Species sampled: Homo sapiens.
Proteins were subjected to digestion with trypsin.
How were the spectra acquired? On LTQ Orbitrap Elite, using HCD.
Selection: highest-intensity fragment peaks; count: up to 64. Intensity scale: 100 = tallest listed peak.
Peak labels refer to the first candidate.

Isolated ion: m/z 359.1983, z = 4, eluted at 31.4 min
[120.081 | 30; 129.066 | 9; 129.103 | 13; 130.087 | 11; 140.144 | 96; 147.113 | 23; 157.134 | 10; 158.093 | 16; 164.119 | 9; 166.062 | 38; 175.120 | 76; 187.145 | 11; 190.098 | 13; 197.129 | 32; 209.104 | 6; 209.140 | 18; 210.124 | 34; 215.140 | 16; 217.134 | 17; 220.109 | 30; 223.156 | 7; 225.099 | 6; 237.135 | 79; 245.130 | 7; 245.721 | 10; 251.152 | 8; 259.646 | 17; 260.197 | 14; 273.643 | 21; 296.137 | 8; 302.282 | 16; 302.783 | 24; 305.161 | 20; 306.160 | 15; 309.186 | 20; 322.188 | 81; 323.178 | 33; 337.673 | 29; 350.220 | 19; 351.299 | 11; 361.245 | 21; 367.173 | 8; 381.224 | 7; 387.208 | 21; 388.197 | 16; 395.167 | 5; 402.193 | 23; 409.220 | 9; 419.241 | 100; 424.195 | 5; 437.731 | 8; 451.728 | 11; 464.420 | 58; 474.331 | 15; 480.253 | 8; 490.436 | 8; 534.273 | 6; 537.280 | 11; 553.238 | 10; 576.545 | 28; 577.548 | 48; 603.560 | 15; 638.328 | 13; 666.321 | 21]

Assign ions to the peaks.
imm F	120.081
y1-NH3	158.093
y1	175.120
a2	209.140
y3++	210.124
b2	237.135
ASH internal	296.137
y2-NH3	305.161
y2	322.188
b6++	323.178
b3	350.220
ASHA internal	367.173
b8++	387.208
HAGE internal	395.167
HLAS internal	409.220
y3	419.241
b9++	451.728
y10-NH3++	534.273

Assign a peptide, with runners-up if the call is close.
VHLASHAGELPFR
Posterior probability: 99%
Also possible: none found

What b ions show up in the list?
b2, b3, b6, b8 and b9.